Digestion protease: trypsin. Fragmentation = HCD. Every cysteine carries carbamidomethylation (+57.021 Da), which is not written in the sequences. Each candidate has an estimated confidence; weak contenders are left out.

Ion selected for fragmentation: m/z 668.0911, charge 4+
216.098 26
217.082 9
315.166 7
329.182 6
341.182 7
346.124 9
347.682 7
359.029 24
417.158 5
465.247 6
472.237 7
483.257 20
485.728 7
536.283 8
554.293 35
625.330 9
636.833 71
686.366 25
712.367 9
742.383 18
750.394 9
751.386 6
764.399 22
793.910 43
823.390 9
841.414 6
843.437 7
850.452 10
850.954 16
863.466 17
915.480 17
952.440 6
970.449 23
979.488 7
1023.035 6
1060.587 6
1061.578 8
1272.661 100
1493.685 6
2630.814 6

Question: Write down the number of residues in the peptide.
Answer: 25 residues.

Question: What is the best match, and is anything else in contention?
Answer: PAATAAAASEELSQVPDEELLRWSK
P(correct): 99%

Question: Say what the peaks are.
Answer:
- 216.098: SQ internal
- 217.082: SE internal
- 315.166: SQV internal
- 329.182: LSQ internal
- 341.182: b4
- 346.124: SEE internal
- 417.158: ASEE internal
- 465.247: b6-H2O
- 483.257: b6
- 536.283: b7-H2O
- 554.293: b7
- 625.330: b8
- 636.833: y10 2+
- 686.366: y11 2+
- 712.367: b9
- 750.394: y12 2+
- 793.910: y13 2+
- 823.390: b10-H2O
- 841.414: b10
- 850.452: y14 2+
- 850.954: y14 2+ isotope
- 952.440: b11-H2O
- 970.449: b11
- 979.488: y16 2+
- 1060.587: y8
- 1272.661: y10